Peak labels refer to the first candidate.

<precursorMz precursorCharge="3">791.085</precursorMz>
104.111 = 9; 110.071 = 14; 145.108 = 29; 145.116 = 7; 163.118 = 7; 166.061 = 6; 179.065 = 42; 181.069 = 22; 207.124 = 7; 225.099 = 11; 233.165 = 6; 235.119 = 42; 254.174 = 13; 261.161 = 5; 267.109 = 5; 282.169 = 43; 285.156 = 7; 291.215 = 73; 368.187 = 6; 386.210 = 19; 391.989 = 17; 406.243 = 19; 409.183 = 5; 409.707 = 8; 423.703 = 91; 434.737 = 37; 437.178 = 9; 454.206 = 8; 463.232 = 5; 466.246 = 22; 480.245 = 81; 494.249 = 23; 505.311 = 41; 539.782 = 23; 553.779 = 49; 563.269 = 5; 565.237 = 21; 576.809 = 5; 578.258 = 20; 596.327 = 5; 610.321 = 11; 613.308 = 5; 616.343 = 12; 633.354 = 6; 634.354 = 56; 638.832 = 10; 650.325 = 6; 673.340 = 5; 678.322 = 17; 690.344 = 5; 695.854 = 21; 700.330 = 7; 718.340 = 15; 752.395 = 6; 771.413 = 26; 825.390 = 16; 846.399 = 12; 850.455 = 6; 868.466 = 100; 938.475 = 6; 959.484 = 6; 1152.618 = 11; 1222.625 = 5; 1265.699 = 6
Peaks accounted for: 868.466 y6; 423.703 b6^2; 480.245 b7^2; 291.215 y1; 634.354 y4; 553.779 b8^2; 282.169 b1; 235.119 internal-PH; 505.311 y3; 434.737 y6^2; 145.108 intact tag; 771.413 y5; 494.249 b3; 539.782 y8-NH3^2; 565.237 internal-PDSHQ; 695.854 b11^2; 578.258 internal-PHEVD; 406.243 y2; 386.210 y5^2; 678.322 internal-PDSHQL; 718.340 b5; 110.071 H immonium; 254.174 a1; 616.343 y4-H2O; 846.399 b6; 610.321 b9^2; 1152.618 y9; 225.099 internal-SH; 638.832 b10^2; 437.178 internal-PDSH; 207.124 internal-PH-CO; 700.330 b5-H2O; 285.156 internal-IGN; 850.455 y6-H2O; 752.395 b12^2; 233.165 internal-LF-CO; 1265.699 y10; 959.484 b7; 633.354 y10^2; 463.232 internal-PHEV; 267.109 internal-HE; 563.269 b4-H2O; 576.809 y9^2; 261.161 internal-LF; 690.344 a5
Proposed peptide: (+144.10)-HPDSHQLFIGNLPHEVDK(+144.10)
Estimated probability: 99%
Mods: an iTRAQ 4-plex tag on the N-terminus and an iTRAQ 4-plex tag on K18
Theoretical neutral mass: 2370.2324 Da
Intensity explained: 83%
Bonds covered: 15 of 17
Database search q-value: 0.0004
Protein match: Ras GTPase-activating protein-binding protein 1 (G3BP1, Q13283)
Stretches of unproven order: P2-D3, S4-H5

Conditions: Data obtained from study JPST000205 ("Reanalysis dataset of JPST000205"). The sample originates from Homo sapiens. Sample details: strain: HCT116; material: cells; health: colorectal cancer; itraq mix: metastatic clone (116, 117) vs non-metastatic parent clone (114, 115). For digestion, trypsin was used. Note that the instrument was LTQ Orbitrap Velos.